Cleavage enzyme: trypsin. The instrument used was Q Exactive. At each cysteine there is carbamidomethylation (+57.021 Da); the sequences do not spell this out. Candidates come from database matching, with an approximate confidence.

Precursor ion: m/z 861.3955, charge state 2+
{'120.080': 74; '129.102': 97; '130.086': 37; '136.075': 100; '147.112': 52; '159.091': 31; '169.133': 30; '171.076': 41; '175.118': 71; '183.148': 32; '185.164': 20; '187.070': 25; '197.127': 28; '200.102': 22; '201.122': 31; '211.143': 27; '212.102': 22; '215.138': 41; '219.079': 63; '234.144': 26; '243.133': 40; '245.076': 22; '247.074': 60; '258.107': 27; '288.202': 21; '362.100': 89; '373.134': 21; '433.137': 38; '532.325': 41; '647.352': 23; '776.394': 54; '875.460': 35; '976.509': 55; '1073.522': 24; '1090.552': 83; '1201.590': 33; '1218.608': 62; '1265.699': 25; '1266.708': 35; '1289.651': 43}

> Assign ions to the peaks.
y1 = 175.118 | internal DA = 187.070 | internal AQ = 200.102 | internal TV = 201.122 | a2 = 219.079 | internal ED = 245.076 | b2 = 247.074 | internal DAA = 258.107 | y2 = 288.202 | b3 = 362.100 | b4 = 433.137 | y4 = 532.325 | y5 = 647.352 | y6 = 776.394 | y7 = 875.460 | y8 = 976.509 | y9-NH3 = 1073.522 | y9 = 1090.552 | y10-NH3 = 1201.590 | y10 = 1218.608 | y11 = 1289.651

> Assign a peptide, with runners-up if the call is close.
#1 DMDAAQNTVEDLMLR 99%

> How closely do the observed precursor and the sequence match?
Compared with the calculated m/z (861.3953), the error amounts to +0.2 ppm.

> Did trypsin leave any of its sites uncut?
There are none.

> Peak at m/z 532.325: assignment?
The annotation at m/z 532.325 is y4, which stands for the last 4 residues (LMLR), charge 1+.